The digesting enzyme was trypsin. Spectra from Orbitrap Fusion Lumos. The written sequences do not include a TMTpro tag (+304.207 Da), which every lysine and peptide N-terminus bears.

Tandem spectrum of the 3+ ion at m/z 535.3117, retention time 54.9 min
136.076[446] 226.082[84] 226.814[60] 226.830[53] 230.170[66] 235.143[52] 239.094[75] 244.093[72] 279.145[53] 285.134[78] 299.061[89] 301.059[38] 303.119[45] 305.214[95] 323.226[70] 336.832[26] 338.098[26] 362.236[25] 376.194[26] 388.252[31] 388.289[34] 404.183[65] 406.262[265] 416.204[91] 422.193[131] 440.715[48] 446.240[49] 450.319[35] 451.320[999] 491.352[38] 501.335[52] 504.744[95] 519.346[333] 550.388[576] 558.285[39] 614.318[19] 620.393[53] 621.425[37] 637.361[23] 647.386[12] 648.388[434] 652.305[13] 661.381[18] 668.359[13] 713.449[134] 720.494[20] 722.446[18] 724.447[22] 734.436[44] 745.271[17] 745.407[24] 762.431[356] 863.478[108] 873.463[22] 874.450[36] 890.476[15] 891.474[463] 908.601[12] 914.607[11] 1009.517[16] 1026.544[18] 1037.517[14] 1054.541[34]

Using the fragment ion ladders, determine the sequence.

Precursor: m/z 535.3117; charge: 3+; neutral mass: 1602.913 Da.

For the y series, read from the C-terminus and start from water plus a proton (19.018):
y1 451.320: +432.302 = K(+304.21)
y2 550.388: +99.068 = V
y3 713.449: +163.061 = Y
Remaining mass between the last y ion and MH+: 890.47 = an open gap

With a proton (1.007) as the starting point, the b ladder from the N-terminus reads:
b1 406.262: +405.255 = T with the terminal +304.21
b2 519.346: +113.084 = L/I
b3 648.388: +129.042 = E
b4 762.431: +114.043 = N
b5 891.474: +129.043 = E
b6 1054.541: +163.067 = Y
Last b ion to whole peptide (MH+, less water): 531.37 = a gap (could be K(+304.21) + V, in either order)

Answer: the peptide is TIENEYVK, with calculated mass 1602.911 Da. Note that the steps do not separate L from I.

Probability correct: 99%
What each peak is: 451.320 (y1); 550.388 (y2); 713.449 (y3); 406.262 (b1); 519.346 (b2); 648.388 (b3); 762.431 (b4); 891.474 (b5); 1054.541 (b6); 501.335 (b2-H2O); 745.407 (b4-NH3); 873.463 (b5-H2O); 874.450 (b5-NH3); 1037.517 (b6-NH3); 491.352 (a2); 620.393 (a3); 734.436 (a4); 863.478 (a5); 1026.544 (a6); 226.082 (EN-H2O internal); 244.093 (EN internal); 136.076 (immonium Y); 305.214 (tag ion)